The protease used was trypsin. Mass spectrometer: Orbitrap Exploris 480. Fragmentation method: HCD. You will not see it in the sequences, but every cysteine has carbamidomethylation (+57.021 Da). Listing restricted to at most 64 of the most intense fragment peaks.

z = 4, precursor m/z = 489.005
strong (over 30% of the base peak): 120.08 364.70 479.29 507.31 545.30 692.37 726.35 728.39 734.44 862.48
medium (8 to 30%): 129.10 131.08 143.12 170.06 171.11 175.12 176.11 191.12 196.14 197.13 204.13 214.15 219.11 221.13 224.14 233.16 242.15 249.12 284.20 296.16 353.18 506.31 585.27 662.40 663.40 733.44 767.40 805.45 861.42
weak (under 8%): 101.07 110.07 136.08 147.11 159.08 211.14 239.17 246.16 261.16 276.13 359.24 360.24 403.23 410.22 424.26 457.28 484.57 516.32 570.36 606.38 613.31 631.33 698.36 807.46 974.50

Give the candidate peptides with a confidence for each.
1. FAGLLPEGGHLYIGHSER [confident]

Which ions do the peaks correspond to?
imm. H = 110.07, imm. F = 120.08, imm. Y = 136.08, y1 = 175.12, a2 = 191.12, b2 = 219.11, b3 = 276.13, int GLL = 284.20, y13^3 = 484.57, y5 = 585.27, y11^2 = 613.31, y6 = 698.36, y13^2 = 726.35, b7 = 728.39, b8-18 = 767.40, y7 = 861.42, y8 = 974.50
Probably co-isolated: QLAGVFLAR/2 at m/z 487.79, with b2 = 242.15, y2 = 246.16, y3 = 359.24, y4 = 506.31, y6 = 662.40, y7 = 733.44